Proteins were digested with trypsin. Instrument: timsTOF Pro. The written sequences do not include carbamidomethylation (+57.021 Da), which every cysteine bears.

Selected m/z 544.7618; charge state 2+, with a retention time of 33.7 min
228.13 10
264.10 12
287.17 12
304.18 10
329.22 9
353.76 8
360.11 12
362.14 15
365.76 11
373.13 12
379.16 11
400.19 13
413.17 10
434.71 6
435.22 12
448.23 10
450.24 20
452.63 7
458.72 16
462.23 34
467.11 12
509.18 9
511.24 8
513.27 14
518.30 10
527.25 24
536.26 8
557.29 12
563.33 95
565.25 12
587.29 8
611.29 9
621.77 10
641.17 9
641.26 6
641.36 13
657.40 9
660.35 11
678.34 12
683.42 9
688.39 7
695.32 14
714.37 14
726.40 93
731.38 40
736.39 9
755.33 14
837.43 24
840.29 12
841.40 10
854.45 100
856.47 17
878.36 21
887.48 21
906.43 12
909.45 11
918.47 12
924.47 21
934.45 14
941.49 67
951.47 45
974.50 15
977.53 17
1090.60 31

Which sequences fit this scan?
M(ox)SQYIFGAR, 0.99

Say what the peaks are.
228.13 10 none
264.10 12 none
287.17 12 none
304.18 10 none
329.22 9 none
353.76 8 none
360.11 12 none
362.14 15 none
365.76 11 none
373.13 12 none
379.16 11 int. SQY
400.19 13 none
413.17 10 none
434.71 6 none
435.22 12 none
448.23 10 none
450.24 20 y4+
452.63 7 none
458.72 16 none
462.23 34 none
467.11 12 none
509.18 9 none
511.24 8 none
513.27 14 none
518.30 10 none
527.25 24 none
536.26 8 precursor-NH3++
557.29 12 none
563.33 95 y5+
565.25 12 none
587.29 8 none
611.29 9 none
621.77 10 none
641.17 9 none
641.26 6 none
641.36 13 none
657.40 9 none
660.35 11 none
678.34 12 none
683.42 9 none
688.39 7 none
695.32 14 none
714.37 14 none
726.40 93 y6+
731.38 40 none
736.39 9 none
755.33 14 none
837.43 24 y7-NH3+
840.29 12 none
841.40 10 none
854.45 100 y7+
856.47 17 none
878.36 21 none
887.48 21 none
906.43 12 none
909.45 11 none
918.47 12 none
924.47 21 y8-NH3+
934.45 14 none
941.49 67 y8+
951.47 45 none
974.50 15 none
977.53 17 none
1090.60 31 none

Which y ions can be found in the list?
y4, y5, y6, y7 and y8.

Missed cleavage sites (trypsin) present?
Missed cleavages: none.

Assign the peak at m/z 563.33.
Peak m/z 563.33 -> y5+: the last 5 residues (IFGAR), charge 1+.

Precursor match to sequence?
Computed m/z 544.7633, giving -2.8 ppm error.